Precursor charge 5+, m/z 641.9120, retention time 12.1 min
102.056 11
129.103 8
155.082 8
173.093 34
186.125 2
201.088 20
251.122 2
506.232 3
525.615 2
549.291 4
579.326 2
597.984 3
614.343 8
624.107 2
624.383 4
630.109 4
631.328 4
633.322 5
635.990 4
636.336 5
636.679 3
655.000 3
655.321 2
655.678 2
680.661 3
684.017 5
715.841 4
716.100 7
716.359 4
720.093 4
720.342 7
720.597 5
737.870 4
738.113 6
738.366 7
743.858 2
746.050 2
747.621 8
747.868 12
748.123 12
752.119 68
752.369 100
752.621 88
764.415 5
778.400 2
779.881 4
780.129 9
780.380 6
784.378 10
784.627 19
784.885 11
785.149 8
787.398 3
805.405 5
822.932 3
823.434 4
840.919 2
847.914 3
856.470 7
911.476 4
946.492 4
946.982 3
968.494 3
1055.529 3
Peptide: AEGSGRPAEDGESAGPKPAEKESGFNAFERK (confidence 90%)
Molecular formula: C135H209N41O50
Matched intensity: 22%
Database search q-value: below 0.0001
Observed mass: 3204.524 Da
Residues whose order the peaks leave open: A1-E2, G3-P7, A8-E9, G11-E12, G15-K17, P18-E22, N26-A27, F28-K31
Assigned peaks: Imm-E (102.056) | y1-18 (129.103) | a2 (173.093) | b2 (201.088) | y4 (579.326) | y17^3 (631.328) | y18^3 (655.000) | b7 (655.321) | y19^3 (684.017) | y21^3 (746.050) | y13-18^2 (747.868) | y6 (764.415) | y22^3 (784.378) | y14^2 (805.405) | y7 (911.476) | y17^2 (946.492) | y8 (968.494) | y9 (1055.529)

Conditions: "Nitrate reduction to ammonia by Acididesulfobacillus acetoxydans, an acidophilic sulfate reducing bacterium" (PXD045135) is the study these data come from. In terms of species, the sample is from Acididesulfobacillus acetoxydans. Conditions of this sample: strain: DSM 29876; material: cells; medium: anoxic basal medium with glycerol and yeast extract; time: mid-exponential phase; treatment: sulfate as electron acceptor (20 mM sulfate). Digest: trypsin. The peptide ions were fragmented by HCD; the mass spectrometer was Orbitrap Exploris 480.